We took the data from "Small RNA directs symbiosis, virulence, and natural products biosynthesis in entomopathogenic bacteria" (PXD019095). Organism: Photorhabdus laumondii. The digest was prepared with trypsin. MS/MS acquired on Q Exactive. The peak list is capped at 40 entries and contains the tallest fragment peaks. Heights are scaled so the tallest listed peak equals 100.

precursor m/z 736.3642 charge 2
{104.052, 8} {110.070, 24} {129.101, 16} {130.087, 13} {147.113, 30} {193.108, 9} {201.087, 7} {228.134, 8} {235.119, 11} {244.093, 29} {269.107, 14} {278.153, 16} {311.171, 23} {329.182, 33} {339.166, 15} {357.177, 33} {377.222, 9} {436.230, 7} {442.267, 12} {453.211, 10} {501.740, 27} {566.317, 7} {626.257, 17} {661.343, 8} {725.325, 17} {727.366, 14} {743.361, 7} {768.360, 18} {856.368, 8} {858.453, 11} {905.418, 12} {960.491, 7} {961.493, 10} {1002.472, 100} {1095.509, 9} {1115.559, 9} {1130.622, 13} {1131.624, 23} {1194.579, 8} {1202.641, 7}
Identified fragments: 147.113 (y1 +K) | 278.153 (y2 +M) | 377.222 (y3 +V) | 768.360 (y6 +FED) | 905.418 (y7 +H) | 453.211 (y7 2+) | 1002.472 (y8 +P) | 501.740 (y8 2+) | 1115.559 (y9 +L) | 244.093 (b3 +EGG) | 357.177 (b4 +L) | 1095.509 (b10) | 1194.579 (b11 +V) | 129.101 (y1-H2O) | 130.087 (y1-NH3) | 339.166 (b4-H2O) | 329.182 (a4) | 727.366 (parent-H2O 2+) | 228.134 (GGL internal) | 235.119 (PH internal) | 626.257 (PHFED internal) | 725.325 (PHFEDV internal) | 104.052 (imm. M) | 110.070 (imm. H)
Match: EGGLLPHFEDVMK
ID confidence: 99%
Precursor mass error: -2.6 ppm; Intensity explained: 74%; Cleavages seen: 8 of 12; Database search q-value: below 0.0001; From protein: DNA-binding protein (GPY51_05410, A0A6L9JGT2); Location: 136-148; Organism: Photorhabdus laumondii; Neutral mass: 1470.714 Da